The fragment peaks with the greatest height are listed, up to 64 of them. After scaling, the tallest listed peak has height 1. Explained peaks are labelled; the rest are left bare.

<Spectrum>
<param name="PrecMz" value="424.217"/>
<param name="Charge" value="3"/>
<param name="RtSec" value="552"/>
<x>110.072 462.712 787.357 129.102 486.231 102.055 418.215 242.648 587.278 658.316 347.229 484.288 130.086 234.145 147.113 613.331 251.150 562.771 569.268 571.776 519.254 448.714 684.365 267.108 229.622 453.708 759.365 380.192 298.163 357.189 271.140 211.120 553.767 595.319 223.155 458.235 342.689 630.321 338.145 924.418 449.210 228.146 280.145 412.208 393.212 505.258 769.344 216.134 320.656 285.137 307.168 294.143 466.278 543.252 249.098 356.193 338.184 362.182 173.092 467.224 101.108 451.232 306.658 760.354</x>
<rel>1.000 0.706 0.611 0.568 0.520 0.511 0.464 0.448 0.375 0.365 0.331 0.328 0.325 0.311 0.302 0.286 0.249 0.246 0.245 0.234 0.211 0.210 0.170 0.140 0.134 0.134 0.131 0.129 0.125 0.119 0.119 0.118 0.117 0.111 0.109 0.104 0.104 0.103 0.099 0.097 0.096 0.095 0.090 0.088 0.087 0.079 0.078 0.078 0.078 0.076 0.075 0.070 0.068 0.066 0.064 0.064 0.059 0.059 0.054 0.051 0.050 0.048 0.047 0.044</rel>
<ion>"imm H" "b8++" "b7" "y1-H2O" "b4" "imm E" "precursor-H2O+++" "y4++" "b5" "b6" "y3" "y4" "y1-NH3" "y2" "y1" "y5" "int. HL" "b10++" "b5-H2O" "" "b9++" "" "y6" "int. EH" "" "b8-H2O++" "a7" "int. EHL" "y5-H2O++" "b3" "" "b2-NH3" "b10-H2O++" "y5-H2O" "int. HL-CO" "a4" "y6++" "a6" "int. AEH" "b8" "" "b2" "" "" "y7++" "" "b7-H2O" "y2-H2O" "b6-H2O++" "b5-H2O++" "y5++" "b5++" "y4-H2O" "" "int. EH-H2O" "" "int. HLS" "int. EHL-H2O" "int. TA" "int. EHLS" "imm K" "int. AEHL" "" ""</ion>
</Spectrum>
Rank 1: AREETAEHLSK
Chance of being right: 99%
Mods: none; Molecular formula: C52H87N17O20; Calculated mass: 1269.6313 Da; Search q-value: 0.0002; Protein: Glycine--tRNA ligase beta subunit (glyS, A0ABX6EF92); Measured neutral mass: 1269.629 Da; Stretches of unproven order: A1-R2

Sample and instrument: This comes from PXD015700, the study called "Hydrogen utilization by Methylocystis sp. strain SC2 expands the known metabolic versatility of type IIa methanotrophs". Material from Methylocystis hydrogenophila was analysed. Conditions of this sample: strain: SC2; material: cells. The enzyme used for digestion was trypsin. Mass spectrometer: Q Exactive.